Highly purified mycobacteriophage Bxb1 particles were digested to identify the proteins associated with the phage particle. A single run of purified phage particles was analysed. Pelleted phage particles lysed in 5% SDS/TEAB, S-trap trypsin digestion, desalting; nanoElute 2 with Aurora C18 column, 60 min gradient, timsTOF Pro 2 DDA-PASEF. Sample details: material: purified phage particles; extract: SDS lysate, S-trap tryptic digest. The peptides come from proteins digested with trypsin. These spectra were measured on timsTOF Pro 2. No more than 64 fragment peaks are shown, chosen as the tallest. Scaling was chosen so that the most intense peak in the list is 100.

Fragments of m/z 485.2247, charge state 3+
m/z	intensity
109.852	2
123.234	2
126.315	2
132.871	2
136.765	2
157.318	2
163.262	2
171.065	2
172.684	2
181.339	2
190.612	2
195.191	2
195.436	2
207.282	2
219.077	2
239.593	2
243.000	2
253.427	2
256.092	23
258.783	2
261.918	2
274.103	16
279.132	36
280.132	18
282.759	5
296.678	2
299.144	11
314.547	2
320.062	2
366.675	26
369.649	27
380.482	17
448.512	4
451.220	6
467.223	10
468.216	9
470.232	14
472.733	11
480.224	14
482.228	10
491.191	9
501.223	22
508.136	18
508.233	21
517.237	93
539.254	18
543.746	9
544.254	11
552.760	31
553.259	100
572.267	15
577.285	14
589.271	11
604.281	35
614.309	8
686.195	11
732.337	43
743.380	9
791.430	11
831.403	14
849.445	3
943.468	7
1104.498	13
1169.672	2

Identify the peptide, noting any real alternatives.
HSHEIQVSDAAPY (99%)

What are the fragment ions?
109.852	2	unknown
123.234	2	unknown
126.315	2	unknown
132.871	2	unknown
136.765	2	unknown
157.318	2	unknown
163.262	2	unknown
171.065	2	unknown
172.684	2	unknown
181.339	2	unknown
190.612	2	unknown
195.191	2	unknown
195.436	2	unknown
207.282	2	unknown
219.077	2	unknown
239.593	2	unknown
243.000	2	unknown
253.427	2	unknown
256.092	23	int(SDA-H2O)
258.783	2	unknown
261.918	2	unknown
274.103	16	int(SDA)
279.132	36	y2
280.132	18	unknown
282.759	5	unknown
296.678	2	unknown
299.144	11	unknown
314.547	2	unknown
320.062	2	unknown
366.675	26	b6 2+
369.649	27	unknown
380.482	17	unknown
448.512	4	unknown
451.220	6	unknown
467.223	10	int(SHEI)
468.216	9	unknown
470.232	14	unknown
472.733	11	unknown
480.224	14	unknown
482.228	10	unknown
491.191	9	b4
501.223	22	unknown
508.136	18	unknown
508.233	21	b9-H2O 2+
517.237	93	b9 2+
539.254	18	unknown
543.746	9	b10-H2O 2+
544.254	11	unknown
552.760	31	b10 2+
553.259	100	unknown
572.267	15	unknown
577.285	14	unknown
589.271	11	unknown
604.281	35	b5
614.309	8	unknown
686.195	11	unknown
732.337	43	b6
743.380	9	unknown
791.430	11	unknown
831.403	14	b7
849.445	3	unknown
943.468	7	unknown
1104.498	13	b10
1169.672	2	unknown